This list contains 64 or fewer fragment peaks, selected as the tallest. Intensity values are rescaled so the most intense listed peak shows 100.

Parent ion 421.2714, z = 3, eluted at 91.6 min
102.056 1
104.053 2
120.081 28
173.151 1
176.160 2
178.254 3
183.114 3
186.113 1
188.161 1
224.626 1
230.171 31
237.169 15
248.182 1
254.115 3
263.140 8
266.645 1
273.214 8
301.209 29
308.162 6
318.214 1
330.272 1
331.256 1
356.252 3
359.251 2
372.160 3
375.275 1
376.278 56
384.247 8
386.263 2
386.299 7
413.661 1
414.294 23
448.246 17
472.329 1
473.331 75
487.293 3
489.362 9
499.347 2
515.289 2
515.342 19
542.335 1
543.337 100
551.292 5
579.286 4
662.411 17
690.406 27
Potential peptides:
* [TMT6plex]-ALEFVPK[TMT6plex] (95%)
Modified residues: a TMT 6/10/11-plex tag on the N-terminus and a TMT 6/10/11-plex tag on K7 | Elemental formula: C55[13C]8H102N10[15N]2O14 | Monoisotopic mass: 1260.7848 Da | Cleavages seen: 6 of 6 | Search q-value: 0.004 | Protein's organism: Desulfitobacterium hafniense | Observed mass: 1260.792 Da
Assignments: immonium E = 102.056, immonium F = 120.081, cleaved tag = 230.171, y2++ = 237.169, a1 = 273.214, b1 = 301.209, y1-NH3 = 359.251, y1 = 376.278, a2 = 386.299, b2 = 414.294, y2 = 473.331, a3 = 515.342, b3 = 543.337, a4 = 662.411, b4 = 690.406

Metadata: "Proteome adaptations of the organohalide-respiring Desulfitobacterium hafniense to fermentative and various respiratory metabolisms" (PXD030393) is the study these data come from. The sample under study is from Desulfitobacterium hafniense DCB-2. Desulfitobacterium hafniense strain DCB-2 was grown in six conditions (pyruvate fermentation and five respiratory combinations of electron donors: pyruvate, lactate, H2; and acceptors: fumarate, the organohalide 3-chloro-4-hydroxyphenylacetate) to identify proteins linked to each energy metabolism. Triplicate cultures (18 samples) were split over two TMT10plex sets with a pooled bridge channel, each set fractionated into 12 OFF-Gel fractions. Cleaved with trypsin. Fragment spectra were generated by HCD and measured on Orbitrap Fusion Lumos.